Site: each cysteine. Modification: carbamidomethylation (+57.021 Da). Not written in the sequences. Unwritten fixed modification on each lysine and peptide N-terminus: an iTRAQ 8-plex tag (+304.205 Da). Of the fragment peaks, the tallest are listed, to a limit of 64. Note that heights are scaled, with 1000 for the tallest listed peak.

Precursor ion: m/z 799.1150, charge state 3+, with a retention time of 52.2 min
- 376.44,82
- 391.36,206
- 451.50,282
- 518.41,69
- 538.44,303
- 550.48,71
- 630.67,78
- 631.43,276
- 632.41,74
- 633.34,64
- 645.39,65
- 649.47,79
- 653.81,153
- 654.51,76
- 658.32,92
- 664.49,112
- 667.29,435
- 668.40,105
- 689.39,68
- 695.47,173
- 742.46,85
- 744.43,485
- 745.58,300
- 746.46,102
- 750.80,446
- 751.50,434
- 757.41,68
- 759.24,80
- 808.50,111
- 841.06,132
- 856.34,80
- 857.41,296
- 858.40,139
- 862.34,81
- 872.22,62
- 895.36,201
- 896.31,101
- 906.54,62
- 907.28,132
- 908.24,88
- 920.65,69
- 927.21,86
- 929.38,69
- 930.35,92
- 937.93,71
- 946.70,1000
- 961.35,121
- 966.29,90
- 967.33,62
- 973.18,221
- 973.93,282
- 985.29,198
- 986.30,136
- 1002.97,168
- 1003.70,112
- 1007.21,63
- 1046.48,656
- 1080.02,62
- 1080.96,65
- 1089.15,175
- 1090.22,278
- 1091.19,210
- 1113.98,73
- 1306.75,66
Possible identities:
#1 AAALLLQNDTNADIESK, probability 99%
PTMs: only the fixed ones
Chemical formula: C89[13C]14H175N27[15N]2O35
Error: +0.7 ppm
Share of listed intensity explained: 37%
Backbone bonds with an ion: 11 of 16
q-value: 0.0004
Stretches of unproven order: A1-A3, Q7-N8, D9-T10, N11-A12
Fragment ions: 744.43 (b(5)) | 750.80 (b(12)++) | 667.29 (y(3)) | 538.44 (y(2)) | 745.58 (b(5) iso1) | 857.41 (b(6)) | 631.43 (b(4)) | 973.18 (b(16)++) | 895.36 (y(5)) | 858.40 (b(6) iso1) | 808.50 (b(13)++) | 668.40 (y(3) iso1) | 896.31 (y(5) iso1) | 658.32 (b(10)++) | 966.29 (y(6) or y(15)-H2O++) | 632.41 (b(4) iso1) | 550.48 (b(8)++) | 929.38 (b(15)++) | 920.65 (b(15)-H2O++) | 518.41 (b(3))

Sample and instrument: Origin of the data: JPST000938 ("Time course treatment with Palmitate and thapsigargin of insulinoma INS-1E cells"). Sampled organism(s): Rattus rattus. Cleaved with trypsin. Instrument: LTQ Orbitrap Velos; fragmentation: CID. Fragment masses are of low resolution, good to about 0.5 m/z.